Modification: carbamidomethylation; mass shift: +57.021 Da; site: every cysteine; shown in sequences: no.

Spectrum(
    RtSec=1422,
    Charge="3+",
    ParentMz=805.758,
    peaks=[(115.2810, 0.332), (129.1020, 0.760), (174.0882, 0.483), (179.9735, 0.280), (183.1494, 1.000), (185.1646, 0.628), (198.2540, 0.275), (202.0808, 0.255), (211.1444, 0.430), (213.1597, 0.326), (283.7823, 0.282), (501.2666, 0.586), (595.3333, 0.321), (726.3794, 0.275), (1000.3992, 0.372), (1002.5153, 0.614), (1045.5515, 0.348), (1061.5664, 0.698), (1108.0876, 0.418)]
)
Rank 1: NSPIMINDLEVKPTYAKPEQK (prob. 0.90)
Modifications: none | Chemical formula: C107H175N27O34S | Matched intensity: 46% | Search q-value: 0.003 | Taxon: Anncaliia algerae
Peaks accounted for: y1-H2O (129.1020); a2 (174.0882); b2 (202.0808); y4 (501.2666); y10++ (595.3333); b13++ (726.3794); y17++ (1002.5153); y9 (1061.5664)

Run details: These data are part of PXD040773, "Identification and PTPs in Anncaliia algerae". Material from Anncaliia algerae was analysed. The sample: material: purified polar tubes from germinated spores; extract: total extract: 2.5% SDS with 100 mM DTT. The proteins underwent trypsin digestion. Mass spectrometer Q Exactive HF, fragmentation HCD.